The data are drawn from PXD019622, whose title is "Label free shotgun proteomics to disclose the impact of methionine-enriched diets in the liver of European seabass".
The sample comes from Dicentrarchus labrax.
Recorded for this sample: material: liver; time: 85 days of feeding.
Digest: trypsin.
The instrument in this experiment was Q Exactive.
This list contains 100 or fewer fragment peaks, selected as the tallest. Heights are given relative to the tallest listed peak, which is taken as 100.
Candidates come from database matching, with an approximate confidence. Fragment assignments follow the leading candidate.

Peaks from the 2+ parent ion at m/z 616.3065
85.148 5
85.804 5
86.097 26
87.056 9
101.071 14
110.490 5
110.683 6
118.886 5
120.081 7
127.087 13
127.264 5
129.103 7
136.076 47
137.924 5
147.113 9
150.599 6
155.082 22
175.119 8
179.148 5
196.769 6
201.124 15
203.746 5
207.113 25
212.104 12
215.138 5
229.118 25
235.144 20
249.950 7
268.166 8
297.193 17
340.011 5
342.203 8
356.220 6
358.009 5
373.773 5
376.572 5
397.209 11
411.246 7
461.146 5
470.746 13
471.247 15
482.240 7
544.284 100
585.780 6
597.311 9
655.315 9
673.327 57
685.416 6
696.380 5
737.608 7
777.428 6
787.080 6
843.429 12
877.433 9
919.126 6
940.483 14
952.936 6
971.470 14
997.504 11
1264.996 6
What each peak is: 175.119: y1+ +R, 544.284: y5+, 673.327: y6+ +E, 843.429: y8+ +GI, 940.483: y9+ +P, 470.746: y9++, 997.504: y10+ +G, 655.315: y6-H2O+, 207.113: a2+, 127.087: int GP-CO, 155.082: int GP, 212.104: int GPG, 268.166: int PGI, 397.209: int PGIE, 86.097: L/I immonium, 87.056: N immonium, 136.076: Y immonium, 471.247: y9++ M+1
Suggested sequence: AYGPGIEPTGNR
Reliability: almost certain
Other candidates: none
Formula: C53H82N16O18
Monoisotopic mass: 1230.5993 Da
Explained intensity: 56%
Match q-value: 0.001
Neutral mass: 1230.598 Da
Order not fixed by the main ion series: A1-Y2, G5-I6, P8-N11